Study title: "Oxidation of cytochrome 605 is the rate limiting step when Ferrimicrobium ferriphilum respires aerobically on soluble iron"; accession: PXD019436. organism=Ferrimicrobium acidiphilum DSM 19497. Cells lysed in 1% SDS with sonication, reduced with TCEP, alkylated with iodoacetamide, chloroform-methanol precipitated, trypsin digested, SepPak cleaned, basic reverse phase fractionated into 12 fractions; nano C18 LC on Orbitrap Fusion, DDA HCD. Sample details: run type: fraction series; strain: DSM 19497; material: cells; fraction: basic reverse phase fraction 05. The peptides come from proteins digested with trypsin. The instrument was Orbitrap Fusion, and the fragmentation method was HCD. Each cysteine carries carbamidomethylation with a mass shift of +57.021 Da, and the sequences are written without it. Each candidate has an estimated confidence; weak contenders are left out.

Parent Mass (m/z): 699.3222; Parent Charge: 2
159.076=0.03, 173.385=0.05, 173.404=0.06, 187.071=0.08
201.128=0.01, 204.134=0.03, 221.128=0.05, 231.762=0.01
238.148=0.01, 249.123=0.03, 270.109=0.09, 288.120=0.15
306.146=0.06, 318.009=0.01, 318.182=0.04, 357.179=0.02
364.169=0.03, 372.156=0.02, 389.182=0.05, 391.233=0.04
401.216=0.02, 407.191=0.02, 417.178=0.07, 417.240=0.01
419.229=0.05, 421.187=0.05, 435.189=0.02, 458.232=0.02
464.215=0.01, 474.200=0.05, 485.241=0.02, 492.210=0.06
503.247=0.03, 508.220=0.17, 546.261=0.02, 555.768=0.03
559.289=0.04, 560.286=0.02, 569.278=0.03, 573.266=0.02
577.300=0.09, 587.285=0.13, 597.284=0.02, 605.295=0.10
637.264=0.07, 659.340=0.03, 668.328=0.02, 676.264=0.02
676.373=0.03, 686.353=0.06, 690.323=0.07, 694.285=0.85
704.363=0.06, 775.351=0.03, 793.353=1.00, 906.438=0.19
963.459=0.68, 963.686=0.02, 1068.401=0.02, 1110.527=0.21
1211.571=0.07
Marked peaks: 204.13 (y2); 364.17 (y3); 421.19 (y4); 508.22 (y5); 637.26 (y6); 694.29 (y7); 793.35 (y8); 906.44 (y9); 963.46 (y10); 1110.53 (y11); 555.77 (y11²⁺); 1211.57 (y12); 187.07 (b2); 288.12 (b3); 435.19 (b4); 492.21 (b5); 605.30 (b6); 704.36 (b7); 597.28 (y12-H2O²⁺); 270.11 (b3-H2O); 417.18 (b4-H2O); 474.20 (b5-H2O); 587.29 (b6-H2O); 686.35 (b7-H2O); 159.08 (a2); 407.19 (a4); 464.22 (a5); 577.30 (a6); 676.37 (a7); 690.32 (prec-H2O²⁺); 221.13 (int TF-CO); 249.12 (int TF); 306.15 (int TFG); 318.18 (int FGI); 419.23 (int TFGI)
Likeliest peptide: GETFGIVGESGCGK (high, 99%)
PTMs: only the fixed ones
Elemental formula: C58H92N16O22S
Monoisotopic mass: 1396.6293 Da
Precursor mass error: +0.4 ppm
Bonds covered: 11 of 13
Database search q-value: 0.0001
Protein match: Glutathione import ATP-binding protein GsiA (gsiA2, A0A0D8FYC1)
Neutral mass: 1396.630 Da